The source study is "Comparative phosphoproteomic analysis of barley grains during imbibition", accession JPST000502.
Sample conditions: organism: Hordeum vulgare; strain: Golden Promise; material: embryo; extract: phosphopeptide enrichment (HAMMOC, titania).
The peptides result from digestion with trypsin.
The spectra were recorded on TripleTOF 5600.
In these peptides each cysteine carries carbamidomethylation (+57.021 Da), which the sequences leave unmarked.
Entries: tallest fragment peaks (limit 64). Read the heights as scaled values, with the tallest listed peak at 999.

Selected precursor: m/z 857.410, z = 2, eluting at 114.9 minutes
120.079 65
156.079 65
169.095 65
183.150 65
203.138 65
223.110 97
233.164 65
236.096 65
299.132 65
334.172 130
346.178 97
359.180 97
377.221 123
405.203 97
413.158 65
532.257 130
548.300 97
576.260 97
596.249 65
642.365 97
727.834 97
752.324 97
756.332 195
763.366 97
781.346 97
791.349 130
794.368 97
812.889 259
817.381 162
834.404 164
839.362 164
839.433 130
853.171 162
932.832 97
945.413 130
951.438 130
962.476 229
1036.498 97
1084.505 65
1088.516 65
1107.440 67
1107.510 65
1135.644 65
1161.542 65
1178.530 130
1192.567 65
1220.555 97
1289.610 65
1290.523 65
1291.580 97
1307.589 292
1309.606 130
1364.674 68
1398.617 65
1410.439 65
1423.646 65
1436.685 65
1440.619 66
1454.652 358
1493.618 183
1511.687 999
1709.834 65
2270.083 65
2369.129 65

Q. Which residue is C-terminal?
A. Alanine, symbol A.

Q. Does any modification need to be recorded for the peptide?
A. None.

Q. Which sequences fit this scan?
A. LGYAPFNAQSEEFGIA (high, 99%)

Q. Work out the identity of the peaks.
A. imm. F = 120.079, int AP = 169.095, y2+ = 203.138, b3+ = 334.172, b7+ = 763.366, b8-NH3+ = 817.381, b8+ = 834.404, y9+ = 951.438, b9+ = 962.476, b11-NH3+ = 1161.542, b11+ = 1178.530, y12-H2O+ = 1291.580, b12+ = 1307.589, y12+ = 1309.606, b13+ = 1454.652, b14+ = 1511.687

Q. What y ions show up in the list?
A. y2, y9 and y12.

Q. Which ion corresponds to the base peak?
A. At m/z 1511.687: b14+, corresponding to the first 14 residues (LGYAPFNAQSEEFG), charge 1+.